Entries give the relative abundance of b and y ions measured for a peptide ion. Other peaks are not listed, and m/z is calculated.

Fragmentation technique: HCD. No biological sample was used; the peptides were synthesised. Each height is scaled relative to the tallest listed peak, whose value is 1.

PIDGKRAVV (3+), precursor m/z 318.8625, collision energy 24
Mz 118.086 ab 0.28 label y1 | Mz 211.144 ab 0.16 label b2 | Mz 217.155 ab 0.02 label y2 | Mz 286.698 ab 0.02 label y5++
Mz 315.208 ab 0.51 label y6++ | Mz 326.171 ab 0.25 label b3 | Mz 334.198 ab 0.02 label b6++ | Mz 369.716 ab 0.09 label b7++
Mz 372.722 ab 1.00 label y7++ | Mz 419.251 ab 0.23 label b8++ | Mz 429.264 ab 0.71 label y8++ | Mz 444.293 ab 0.08 label y4
Mz 572.388 ab 0.01 label y5 | Mz 629.409 ab 0.08 label y6 | Mz 744.436 ab 0.29 label y7

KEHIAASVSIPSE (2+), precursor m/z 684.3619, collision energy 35
Mz 148.060 ab 0.07 label y1 | Mz 235.092 ab 0.31 label y2 | Mz 258.145 ab 0.02 label b2 | Mz 332.145 ab 1.00 label y3
Mz 369.201 ab 0.02 label b7++ | Mz 395.204 ab 0.04 label b3 | Mz 445.229 ab 0.02 label y4 | Mz 462.251 ab 0.03 label b9++
Mz 508.288 ab 0.08 label b4 | Mz 579.325 ab 0.06 label b5 | Mz 650.362 ab 0.08 label b6 | Mz 737.394 ab 0.06 label b7
Mz 836.462 ab 0.07 label b8 | Mz 923.495 ab 0.17 label b9 | Mz 1036.579 ab 0.13 label b10

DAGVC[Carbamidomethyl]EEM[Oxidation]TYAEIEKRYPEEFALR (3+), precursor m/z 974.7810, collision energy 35
Mz 175.119 ab 0.27 label y1 | Mz 187.071 ab 0.34 label b2 | Mz 244.093 ab 1.00 label b3 | Mz 288.203 ab 0.02 label y2
Mz 343.161 ab 0.17 label b4 | Mz 359.240 ab 0.02 label y3 | Mz 503.192 ab 0.03 label b5 | Mz 506.309 ab 0.12 label y4
Mz 590.809 ab 0.05 label y9++ | Mz 632.234 ab 0.02 label b6 | Mz 635.351 ab 0.08 label y5 | Mz 654.857 ab 0.26 label y10++
Mz 719.378 ab 0.08 label y11++ | Mz 775.920 ab 0.17 label y12++ | Mz 840.441 ab 0.10 label y13++ | Mz 861.446 ab 0.10 label y7
Mz 875.960 ab 0.22 label y14++ | Mz 957.491 ab 0.26 label y15++ | Mz 1008.015 ab 0.22 label y16++ | Mz 1024.510 ab 0.06 label y8
Mz 1081.533 ab 0.07 label y17++ | Mz 1146.054 ab 0.08 label y18++ | Mz 1210.576 ab 0.08 label y19++ | Mz 1290.591 ab 0.10 label y20++

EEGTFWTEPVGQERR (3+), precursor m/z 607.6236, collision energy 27
Mz 259.092 ab 0.04 label b2 | Mz 331.220 ab 0.03 label y2 | Mz 421.236 ab 0.14 label y7++ | Mz 485.757 ab 0.09 label y8++
Mz 536.281 ab 0.53 label y9++ | Mz 629.320 ab 1.00 label y10++ | Mz 702.855 ab 0.53 label y11++ | Mz 753.378 ab 0.08 label y12++
Mz 781.889 ab 0.47 label y13++ | Mz 846.410 ab 0.04 label y14++

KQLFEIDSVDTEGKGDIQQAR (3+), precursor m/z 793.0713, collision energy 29
Mz 175.119 ab 0.21 label y1 | Mz 246.156 ab 0.07 label y2 | Mz 257.161 ab 0.14 label b2 | Mz 370.245 ab 0.17 label b3
Mz 374.215 ab 0.10 label y3 | Mz 458.254 ab 0.07 label y8++ | Mz 486.765 ab 0.21 label y9++ | Mz 502.273 ab 0.10 label y4
Mz 517.313 ab 0.07 label b4 | Mz 551.286 ab 0.03 label y10++ | Mz 601.810 ab 0.21 label y11++ | Mz 615.357 ab 0.24 label y5
Mz 646.356 ab 0.07 label b5 | Mz 659.323 ab 0.14 label y12++ | Mz 708.857 ab 0.07 label y13++ | Mz 730.384 ab 0.10 label y6
Mz 752.374 ab 0.24 label y14++ | Mz 759.440 ab 0.07 label b6 | Mz 787.406 ab 1.00 label y7 | Mz 809.887 ab 0.21 label y15++
Mz 866.429 ab 0.28 label y16++ | Mz 874.467 ab 0.07 label b7 | Mz 915.501 ab 0.10 label y8 | Mz 930.950 ab 0.24 label y17++
Mz 961.499 ab 0.07 label b8 | Mz 972.522 ab 0.31 label y9 | Mz 1004.485 ab 0.34 label y18++ | Mz 1061.027 ab 0.34 label y19++
Mz 1101.565 ab 0.14 label y10 | Mz 1125.056 ab 0.10 label y20++ | Mz 1175.594 ab 0.07 label b10 | Mz 1202.612 ab 0.10 label y11
Mz 1317.639 ab 0.10 label y12

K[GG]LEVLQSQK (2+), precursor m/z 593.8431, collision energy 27
Mz 147.113 ab 0.08 label y1 | Mz 275.171 ab 0.04 label y2 | Mz 356.229 ab 0.27 label b2 | Mz 362.203 ab 0.20 label y3
Mz 456.761 ab 0.01 label b7++ | Mz 485.272 ab 0.19 label b3 | Mz 490.262 ab 0.16 label y4 | Mz 584.340 ab 0.15 label b4
Mz 603.346 ab 0.32 label y5 | Mz 697.424 ab 0.12 label b5 | Mz 702.414 ab 0.30 label y6 | Mz 825.483 ab 0.11 label b6
Mz 831.457 ab 1.00 label y7 | Mz 912.515 ab 0.05 label b7 | Mz 944.541 ab 0.22 label y8 | Mz 1040.573 ab 0.06 label b8

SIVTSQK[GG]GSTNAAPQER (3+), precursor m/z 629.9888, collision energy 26
Mz 175.119 ab 0.05 label y1 | Mz 201.123 ab 0.63 label b2 | Mz 265.140 ab 0.08 label y4++ | Mz 300.192 ab 0.21 label b3
Mz 304.162 ab 0.03 label y2 | Mz 401.239 ab 0.07 label b4 | Mz 443.723 ab 0.03 label y8++ | Mz 529.273 ab 0.92 label y4
Mz 600.310 ab 0.34 label y5 | Mz 616.330 ab 0.03 label b6 | Mz 636.818 ab 0.12 label y11++ | Mz 644.828 ab 0.08 label b12++
Mz 671.347 ab 0.19 label y6 | Mz 700.847 ab 0.09 label y12++ | Mz 744.363 ab 0.39 label y13++ | Mz 785.390 ab 0.16 label y7
Mz 794.887 ab 0.70 label y14++ | Mz 844.422 ab 1.00 label y15++ | Mz 858.468 ab 0.03 label b7 | Mz 886.438 ab 0.08 label y8
Mz 973.470 ab 0.05 label y9 | Mz 1030.491 ab 0.18 label y10 | Mz 1272.629 ab 0.04 label y11

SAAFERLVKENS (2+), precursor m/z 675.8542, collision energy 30
Mz 159.076 ab 0.47 label b2 | Mz 230.114 ab 0.74 label b3 | Mz 377.182 ab 0.22 label b4 | Mz 423.246 ab 0.15 label y7++
Mz 487.767 ab 0.27 label y8++ | Mz 506.225 ab 0.38 label b5 | Mz 561.301 ab 0.77 label y9++ | Mz 576.299 ab 0.02 label y5
Mz 596.820 ab 1.00 label y10++ | Mz 632.338 ab 0.18 label y11++ | Mz 845.484 ab 0.93 label y7 | Mz 974.527 ab 0.78 label y8
Mz 1121.595 ab 0.31 label y9 | Mz 1192.632 ab 0.15 label y10

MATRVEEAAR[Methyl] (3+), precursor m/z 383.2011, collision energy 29
Mz 189.135 ab 0.08 label y1 | Mz 203.085 ab 0.02 label b2 | Mz 260.172 ab 0.02 label y2 | Mz 331.209 ab 0.06 label y3
Mz 422.735 ab 0.02 label y7++ | Mz 460.251 ab 0.05 label y4 | Mz 473.259 ab 0.36 label y8++ | Mz 508.778 ab 1.00 label y9++
Mz 589.294 ab 0.05 label y5 | Mz 688.362 ab 0.07 label y6

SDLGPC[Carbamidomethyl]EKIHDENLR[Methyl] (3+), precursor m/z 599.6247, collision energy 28
Mz 189.135 ab 0.04 label y1 | Mz 203.066 ab 0.15 label b2 | Mz 316.150 ab 0.09 label b3 | Mz 373.172 ab 0.04 label b4
Mz 399.199 ab 0.07 label y6++ | Mz 416.262 ab 0.03 label y3 | Mz 519.788 ab 0.04 label y8++ | Mz 545.304 ab 0.08 label y4
Mz 584.309 ab 0.07 label y9++ | Mz 660.331 ab 0.16 label y5 | Mz 664.325 ab 0.12 label y10++ | Mz 712.851 ab 0.55 label y11++
Mz 741.362 ab 1.00 label y12++ | Mz 797.390 ab 0.17 label y6 | Mz 797.904 ab 0.20 label y13++ | Mz 855.417 ab 0.04 label y14++
Mz 910.474 ab 0.10 label y7 | Mz 1038.569 ab 0.03 label y8 | Mz 1327.642 ab 0.01 label y10

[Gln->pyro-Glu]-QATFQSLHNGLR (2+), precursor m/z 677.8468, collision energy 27
Mz 175.119 ab 0.19 label y1 | Mz 183.076 ab 0.01 label b2 | Mz 284.124 ab 0.11 label b3 | Mz 288.203 ab 0.03 label y2
Mz 345.224 ab 0.23 label y3 | Mz 355.209 ab 0.01 label y6++ | Mz 398.725 ab 0.07 label y7++ | Mz 431.193 ab 0.32 label b4
Mz 459.267 ab 0.55 label y4 | Mz 462.754 ab 0.17 label y8++ | Mz 536.288 ab 0.32 label y9++ | Mz 559.251 ab 0.18 label b5
Mz 586.812 ab 0.22 label y10++ | Mz 596.326 ab 0.84 label y5 | Mz 622.331 ab 0.02 label y11++ | Mz 646.283 ab 0.20 label b6
Mz 709.410 ab 0.41 label y6 | Mz 796.442 ab 1.00 label y7 | Mz 896.426 ab 0.15 label b8 | Mz 924.501 ab 0.36 label y8
Mz 1010.469 ab 0.07 label b9 | Mz 1067.490 ab 0.04 label b10 | Mz 1071.569 ab 0.04 label y9 | Mz 1180.575 ab 0.08 label b11

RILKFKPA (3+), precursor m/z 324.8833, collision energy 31
Mz 187.108 ab 1.00 label y2 | Mz 231.639 ab 0.02 label y4++ | Mz 270.192 ab 0.61 label b2 | Mz 315.203 ab 0.15 label y3
Mz 329.724 ab 0.04 label b5++ | Mz 383.277 ab 0.34 label b3 | Mz 393.771 ab 0.10 label b6++ | Mz 462.271 ab 0.07 label y4
Mz 511.371 ab 0.17 label b4 | Mz 590.366 ab 0.03 label y5 | Mz 658.440 ab 0.04 label b5 | Mz 786.535 ab 0.02 label b6